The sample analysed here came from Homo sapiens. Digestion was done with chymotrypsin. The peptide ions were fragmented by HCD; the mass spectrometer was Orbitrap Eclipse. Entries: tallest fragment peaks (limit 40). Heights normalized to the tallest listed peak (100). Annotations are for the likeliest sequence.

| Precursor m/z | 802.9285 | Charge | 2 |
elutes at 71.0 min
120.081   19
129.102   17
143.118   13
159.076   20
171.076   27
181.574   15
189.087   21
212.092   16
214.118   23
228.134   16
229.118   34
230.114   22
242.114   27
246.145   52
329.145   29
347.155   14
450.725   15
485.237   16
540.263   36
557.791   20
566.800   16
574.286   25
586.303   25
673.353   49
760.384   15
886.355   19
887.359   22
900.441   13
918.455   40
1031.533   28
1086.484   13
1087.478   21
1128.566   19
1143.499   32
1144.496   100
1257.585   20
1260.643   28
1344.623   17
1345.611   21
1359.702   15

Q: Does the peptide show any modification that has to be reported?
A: The answer is no.

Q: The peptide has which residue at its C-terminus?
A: That is leucine or isoleucine (L/I).

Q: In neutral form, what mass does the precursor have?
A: 1603.842 Da, calculated as (m/z − 1.00728) × 2.

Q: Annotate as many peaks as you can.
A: {"y2": 246.145, "b2": 159.076, "b6": 574.286, "b7": 673.353, "b8": 760.384, "b10": 918.455, "b11": 1031.533, "b12 2+": 566.800, "b14": 1260.643, "b15": 1359.702, "y2-H2O": 228.134, "y2-NH3": 229.118, "b3-H2O": 242.114, "b5-H2O": 485.237, "b10-H2O": 900.441, "b10-H2O 2+": 450.725, "b12-H2O 2+": 557.791, "b13-H2O 2+": 586.303, "internal-ST-H2O": 171.076, "internal-ST": 189.087, "internal-VN": 214.118, "internal-TGA": 230.114}

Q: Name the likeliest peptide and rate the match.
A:
1. TGTKDAVSTGLTGAVNL (confident, 99%)

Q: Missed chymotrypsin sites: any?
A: Number missed: 1, directly after L11.

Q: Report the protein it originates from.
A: Perilipin-4 (PLIN4, Q96Q06), residues 892 to 908.